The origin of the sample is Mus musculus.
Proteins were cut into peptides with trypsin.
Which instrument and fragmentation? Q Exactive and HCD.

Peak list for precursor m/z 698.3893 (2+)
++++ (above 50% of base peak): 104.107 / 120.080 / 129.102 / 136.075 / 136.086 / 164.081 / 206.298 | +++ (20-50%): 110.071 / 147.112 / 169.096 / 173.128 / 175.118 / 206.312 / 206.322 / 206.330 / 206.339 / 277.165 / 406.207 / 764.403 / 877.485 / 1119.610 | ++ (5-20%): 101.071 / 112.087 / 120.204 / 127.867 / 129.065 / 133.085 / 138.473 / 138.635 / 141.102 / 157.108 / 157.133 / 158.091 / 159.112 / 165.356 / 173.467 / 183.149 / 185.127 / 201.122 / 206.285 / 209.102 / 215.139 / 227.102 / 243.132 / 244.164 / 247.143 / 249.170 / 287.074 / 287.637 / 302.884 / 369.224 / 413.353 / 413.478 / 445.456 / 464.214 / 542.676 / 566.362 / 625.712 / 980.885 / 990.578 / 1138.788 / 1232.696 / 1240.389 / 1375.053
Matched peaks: Imm-Y 136.075; b1 164.081; a1 136.086; Imm-H 110.071; y9 1119.610; b2 277.165; b3 406.207; y1 175.118; y6 764.403; y7 877.485; y10 1232.696; a2 249.170; y1-NH3 158.091; y8 990.578; Imm-Q 101.071; y1-H2O 157.108; Imm-R-NH3 112.087
Proposed sequence: [Delta:H(2)C(2)]-HLEIIYAINQR
Reliability: likely, 80%
Observed mass: 1394.764 Da